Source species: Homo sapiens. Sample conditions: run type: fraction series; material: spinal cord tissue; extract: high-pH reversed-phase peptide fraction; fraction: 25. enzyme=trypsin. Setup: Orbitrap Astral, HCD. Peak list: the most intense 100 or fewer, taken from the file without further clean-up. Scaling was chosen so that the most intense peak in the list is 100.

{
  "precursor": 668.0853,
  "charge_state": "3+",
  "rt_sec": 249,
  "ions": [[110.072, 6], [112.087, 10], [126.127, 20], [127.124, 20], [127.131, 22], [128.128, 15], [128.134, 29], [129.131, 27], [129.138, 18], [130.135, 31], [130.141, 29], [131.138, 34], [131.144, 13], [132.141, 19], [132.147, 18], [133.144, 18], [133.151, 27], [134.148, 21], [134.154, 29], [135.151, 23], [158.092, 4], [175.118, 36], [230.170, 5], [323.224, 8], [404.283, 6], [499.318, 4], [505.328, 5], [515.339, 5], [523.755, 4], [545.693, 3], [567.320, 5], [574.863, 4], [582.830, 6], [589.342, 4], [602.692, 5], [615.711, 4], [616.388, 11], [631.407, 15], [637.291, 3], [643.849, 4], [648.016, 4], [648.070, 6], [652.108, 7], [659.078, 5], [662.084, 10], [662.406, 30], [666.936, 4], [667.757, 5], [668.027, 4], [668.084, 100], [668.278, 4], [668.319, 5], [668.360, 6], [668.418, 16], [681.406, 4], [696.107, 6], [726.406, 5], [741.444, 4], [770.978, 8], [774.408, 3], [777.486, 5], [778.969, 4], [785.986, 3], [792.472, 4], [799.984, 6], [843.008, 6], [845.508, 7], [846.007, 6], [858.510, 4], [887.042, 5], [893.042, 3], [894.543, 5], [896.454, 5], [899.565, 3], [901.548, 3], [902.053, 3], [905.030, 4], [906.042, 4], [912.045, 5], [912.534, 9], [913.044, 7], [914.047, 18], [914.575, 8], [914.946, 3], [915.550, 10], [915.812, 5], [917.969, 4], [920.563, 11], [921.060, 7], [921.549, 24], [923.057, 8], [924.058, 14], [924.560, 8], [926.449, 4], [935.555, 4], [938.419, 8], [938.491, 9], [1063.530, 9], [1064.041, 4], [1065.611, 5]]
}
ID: [TMTpro]-VTK[TMTpro]PNIPEAIRR
Match confidence: very strong, 99%
Modifications: a TMTpro tag on the N-terminus and a TMTpro tag on K3 | Monoisotopic mass: 2001.2344 Da | Share of listed intensity explained: 63% | Bonds covered: 7 of 11 | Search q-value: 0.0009 | From protein: Erlin-2 (ERLIN2, O94905) | Location: 170-181 | Species: Homo sapiens
Ions assigned:
* 668.084 = precursor+++
* 175.118 = y1
* 131.138 = tag reporter
* 130.135 = tag reporter
* 662.406 = precursor-NH3+++
* 130.141 = tag reporter
* 128.134 = tag reporter
* 134.154 = tag reporter
* 129.131 = tag reporter
* 133.151 = tag reporter
* 135.151 = tag reporter
* 127.131 = tag reporter
* 134.148 = tag reporter
* 126.127 = tag reporter
* 127.124 = tag reporter
* 132.141 = tag reporter
* 129.138 = tag reporter
* 133.144 = tag reporter
* 132.147 = tag reporter
* 128.128 = tag reporter
* 631.407 = b6++
* 131.144 = tag reporter
* 112.087 = R-NH3 immonium
* 662.084 = precursor-H2O+++
* 914.575 = b11++
* 770.978 = b9-H2O++
* 799.984 = y11++
* 404.283 = b1
* 505.328 = b2
* 515.339 = y4
* 1065.611 = y9
* 567.320 = int. PEAIR
* 574.863 = b5++
* 741.444 = y6
* 158.092 = y1-NH3